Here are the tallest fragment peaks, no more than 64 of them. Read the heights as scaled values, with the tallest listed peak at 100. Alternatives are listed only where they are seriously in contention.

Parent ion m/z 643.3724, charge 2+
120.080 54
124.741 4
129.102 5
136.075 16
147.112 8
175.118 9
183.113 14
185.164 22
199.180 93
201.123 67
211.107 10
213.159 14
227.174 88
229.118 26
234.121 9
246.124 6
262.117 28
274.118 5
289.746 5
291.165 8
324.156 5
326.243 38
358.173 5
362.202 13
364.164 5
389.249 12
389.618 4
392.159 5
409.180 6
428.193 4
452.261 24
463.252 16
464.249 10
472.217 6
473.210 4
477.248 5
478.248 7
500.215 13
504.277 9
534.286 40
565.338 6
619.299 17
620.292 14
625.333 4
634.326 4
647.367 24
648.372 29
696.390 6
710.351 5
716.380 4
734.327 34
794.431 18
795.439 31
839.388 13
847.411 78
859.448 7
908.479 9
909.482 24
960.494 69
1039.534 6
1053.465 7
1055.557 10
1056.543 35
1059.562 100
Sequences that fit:
1. IIVILDDDTIR (0.99)
PTMs: none; Precursor mass error: +1.0 ppm; Backbone bonds with an ion: 8 of 10; Source protein: Exportin-2 (xpo-2, Q965V4); Taxon: Caenorhabditis elegans; Measured neutral mass: 1284.730 Da
Assignments: 1059.56 is y9; 199.18 is a2; 227.17 is b2; 847.41 is y7; 960.49 is y8; 201.12 is internal LD-CO; 326.24 is b3; 734.33 is y6; 229.12 is internal LD; 185.16 is internal IV-CO; 619.30 is y5; 213.16 is internal IV; 389.25 is y3; 175.12 is y1; 504.28 is y4

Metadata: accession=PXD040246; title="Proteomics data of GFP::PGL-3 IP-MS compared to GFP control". The origin of the sample is Caenorhabditis elegans. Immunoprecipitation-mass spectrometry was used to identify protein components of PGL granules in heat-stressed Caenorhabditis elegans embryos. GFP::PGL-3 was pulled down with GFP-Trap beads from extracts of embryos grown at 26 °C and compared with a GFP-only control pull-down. Recorded for this sample: material: embryos; treatment: heat stress (26 °C); extract: GFP-Trap immunoprecipitation. Proteolysis: trypsin. Acquired on Orbitrap Exploris 480 with HCD.